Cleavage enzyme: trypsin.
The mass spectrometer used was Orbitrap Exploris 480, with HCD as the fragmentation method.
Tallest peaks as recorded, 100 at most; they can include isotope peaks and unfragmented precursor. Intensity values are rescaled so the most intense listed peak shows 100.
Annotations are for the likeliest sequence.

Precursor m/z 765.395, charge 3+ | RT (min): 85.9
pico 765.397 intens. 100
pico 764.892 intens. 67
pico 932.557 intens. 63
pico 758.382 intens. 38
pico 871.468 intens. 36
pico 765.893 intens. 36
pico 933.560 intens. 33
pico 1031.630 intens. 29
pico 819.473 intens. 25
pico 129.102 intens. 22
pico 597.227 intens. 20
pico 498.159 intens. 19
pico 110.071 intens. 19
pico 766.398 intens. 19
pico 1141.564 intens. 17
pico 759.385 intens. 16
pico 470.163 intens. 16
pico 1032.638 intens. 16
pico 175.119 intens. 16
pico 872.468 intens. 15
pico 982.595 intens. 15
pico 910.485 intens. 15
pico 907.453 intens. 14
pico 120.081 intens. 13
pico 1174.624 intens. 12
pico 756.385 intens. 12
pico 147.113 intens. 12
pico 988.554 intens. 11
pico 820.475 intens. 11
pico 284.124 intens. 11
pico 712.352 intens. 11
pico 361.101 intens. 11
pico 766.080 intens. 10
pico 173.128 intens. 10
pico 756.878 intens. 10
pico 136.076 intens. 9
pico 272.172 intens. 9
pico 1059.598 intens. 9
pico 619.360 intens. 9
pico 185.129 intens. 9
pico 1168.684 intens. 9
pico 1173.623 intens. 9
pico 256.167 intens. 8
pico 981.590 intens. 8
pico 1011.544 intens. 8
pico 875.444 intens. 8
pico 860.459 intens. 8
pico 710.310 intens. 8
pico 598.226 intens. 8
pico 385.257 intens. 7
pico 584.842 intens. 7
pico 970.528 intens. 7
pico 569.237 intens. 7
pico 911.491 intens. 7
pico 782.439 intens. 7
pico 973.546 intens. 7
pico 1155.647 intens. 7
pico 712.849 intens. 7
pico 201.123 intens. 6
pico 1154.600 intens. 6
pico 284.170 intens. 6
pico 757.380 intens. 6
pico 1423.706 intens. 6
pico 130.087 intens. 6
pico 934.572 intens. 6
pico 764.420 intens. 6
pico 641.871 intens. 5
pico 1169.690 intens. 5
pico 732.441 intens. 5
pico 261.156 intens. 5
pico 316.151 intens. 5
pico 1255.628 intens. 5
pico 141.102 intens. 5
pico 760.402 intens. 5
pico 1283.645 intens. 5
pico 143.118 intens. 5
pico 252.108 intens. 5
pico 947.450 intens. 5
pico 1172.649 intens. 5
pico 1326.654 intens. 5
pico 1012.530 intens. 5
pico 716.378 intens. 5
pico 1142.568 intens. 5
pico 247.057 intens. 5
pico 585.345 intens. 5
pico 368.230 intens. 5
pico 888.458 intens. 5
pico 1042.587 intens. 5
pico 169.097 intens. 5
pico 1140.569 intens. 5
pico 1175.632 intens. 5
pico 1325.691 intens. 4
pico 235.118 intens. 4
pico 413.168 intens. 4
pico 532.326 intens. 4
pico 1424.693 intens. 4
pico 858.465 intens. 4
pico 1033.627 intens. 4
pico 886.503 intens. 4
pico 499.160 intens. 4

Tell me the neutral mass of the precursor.
That works out to 2293.163 Da: (m/z − 1.00728) × 3.

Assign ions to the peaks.
Imm-H (110.07), Imm-F (120.08), y1-H2O (129.10), y1-NH3 (130.09), y1 (147.11), int(PAD) (284.12), y2 (284.17), int(PADE) (413.17), y13(2+) (712.35), y13(2+) 13C (712.85), b6 (758.38), b6 13C (759.39), y6 (782.44), b7 (871.47), b7 13C (872.47), y8 (910.49), y8 13C (911.49), y9 (1011.54), y10 (1140.57), b10 (1154.60), y11 (1255.63), b11 (1283.65), y12 (1326.65), y13 (1423.71)

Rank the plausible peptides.
1. RFPLEDIPADETGAAQWLHK, confident, 99%

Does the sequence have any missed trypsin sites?
1: after R1.

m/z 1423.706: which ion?
That peak, m/z 1423.706, is y13: the last 13 residues (PADETGAAQWLHK), charge 1+.

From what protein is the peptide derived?
1-acylglycerol-3-phosphate O-acyltransferase 3 (Predicted), isoform CRA_b (Agpat3, A6JK33), residues 257 to 276.